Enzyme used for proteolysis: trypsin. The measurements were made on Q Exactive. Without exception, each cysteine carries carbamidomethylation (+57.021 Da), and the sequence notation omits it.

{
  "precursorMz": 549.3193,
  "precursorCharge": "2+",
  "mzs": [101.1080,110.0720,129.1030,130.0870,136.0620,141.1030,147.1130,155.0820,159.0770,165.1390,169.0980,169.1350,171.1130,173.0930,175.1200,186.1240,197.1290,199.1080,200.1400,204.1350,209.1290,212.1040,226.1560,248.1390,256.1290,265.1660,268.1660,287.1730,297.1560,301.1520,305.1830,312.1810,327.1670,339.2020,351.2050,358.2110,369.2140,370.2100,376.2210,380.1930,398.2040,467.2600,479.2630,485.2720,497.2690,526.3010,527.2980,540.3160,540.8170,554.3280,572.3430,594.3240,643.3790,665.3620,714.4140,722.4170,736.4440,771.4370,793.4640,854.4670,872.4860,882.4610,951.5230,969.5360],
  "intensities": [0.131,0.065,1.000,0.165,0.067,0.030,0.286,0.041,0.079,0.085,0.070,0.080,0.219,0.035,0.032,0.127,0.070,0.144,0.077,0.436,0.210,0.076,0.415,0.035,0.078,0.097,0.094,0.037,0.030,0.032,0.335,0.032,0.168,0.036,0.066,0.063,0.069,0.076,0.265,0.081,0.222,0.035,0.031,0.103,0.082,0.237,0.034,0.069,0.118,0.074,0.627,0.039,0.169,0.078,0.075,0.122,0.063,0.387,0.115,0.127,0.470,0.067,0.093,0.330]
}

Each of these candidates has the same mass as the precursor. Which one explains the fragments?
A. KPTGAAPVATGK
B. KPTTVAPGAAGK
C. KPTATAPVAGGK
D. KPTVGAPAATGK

A
Ion matches (b and y): 17 for A, 8 for B, 8 for C and 13 for D.

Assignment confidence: 99%
Explained peaks: {"101.1080": "a1", "129.1030": "y1-18", "130.0870": "y1-17", "141.1030": "internal AP-28", "147.1130": "y1", "155.0820": "internal AT-18", "159.0770": "internal TG", "169.0980": "internal AP", "169.1350": "internal PV-28", "171.1130": "internal VA", "173.0930": "internal AT", "186.1240": "y2-18", "197.1290": "internal PV", "199.1080": "internal PT", "204.1350": "y2", "209.1290": "b2-17", "226.1560": "b2", "256.1290": "internal PTG", "268.1660": "internal APV", "287.1730": "y3-18", "297.1560": "internal GAAP", "301.1520": "internal TGAA", "305.1830": "y3", "312.1810": "b7(2+)", "327.1670": "internal PTGA", "339.2020": "internal AAPV", "358.2110": "y4-18", "369.2140": "internal PVAT", "376.2210": "y4", "398.2040": "internal PTGAA", "467.2600": "b11-18(2+)", "485.2720": "y11(2+)", "526.3010": "b6", "540.3160": "p-18(2+)", "554.3280": "y6-18", "572.3430": "y6", "643.3790": "y7", "714.4140": "y8", "722.4170": "b8", "771.4370": "y9", "793.4640": "b9", "854.4670": "y10-18", "872.4860": "y10", "951.5230": "b11", "969.5360": "y11"}